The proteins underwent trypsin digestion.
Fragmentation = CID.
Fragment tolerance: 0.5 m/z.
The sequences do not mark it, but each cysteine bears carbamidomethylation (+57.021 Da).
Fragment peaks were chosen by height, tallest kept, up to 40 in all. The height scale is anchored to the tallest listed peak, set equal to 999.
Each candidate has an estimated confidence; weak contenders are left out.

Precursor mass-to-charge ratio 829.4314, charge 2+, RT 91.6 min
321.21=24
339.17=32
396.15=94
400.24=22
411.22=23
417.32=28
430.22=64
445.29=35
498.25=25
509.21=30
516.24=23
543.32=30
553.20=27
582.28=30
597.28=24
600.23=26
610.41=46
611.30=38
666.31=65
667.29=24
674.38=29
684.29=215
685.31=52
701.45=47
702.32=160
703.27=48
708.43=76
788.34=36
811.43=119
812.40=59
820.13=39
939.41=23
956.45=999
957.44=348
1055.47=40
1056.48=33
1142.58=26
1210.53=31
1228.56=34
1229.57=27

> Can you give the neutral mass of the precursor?
1656.848 Da, found by subtracting 1.00728 from the m/z and multiplying the difference by 2.

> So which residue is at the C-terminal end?
Arginine [R].

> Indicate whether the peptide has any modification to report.
The answer is no.

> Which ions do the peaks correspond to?
411.22 (b3-H2O), 430.22 (y4), 498.25 (b4-H2O), 516.24 (b4), 543.32 (y5), 674.38 (a6), 684.29 (b6-H2O or y7-NH3), 701.45 (y7), 702.32 (b6), 703.27 (b6 isotope), 708.43 (y14++), 788.34 (y8), 956.45 (y10), 1055.47 (y11), 1056.48 (y11 isotope), 1142.58 (y12), 1210.53 (b12-H2O), 1228.56 (b12)

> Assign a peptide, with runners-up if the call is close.
LEWSSVPASGTLPSAR - secure

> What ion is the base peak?
It is y10 at m/z 956.45: the last 10 residues (PASGTLPSAR), charge 1+.

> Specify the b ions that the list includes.
b4, b6 and b12.

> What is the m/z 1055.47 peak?
m/z 1055.47 = y11; the last 11 residues (VPASGTLPSAR), charge 1+.

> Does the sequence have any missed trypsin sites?
Zero.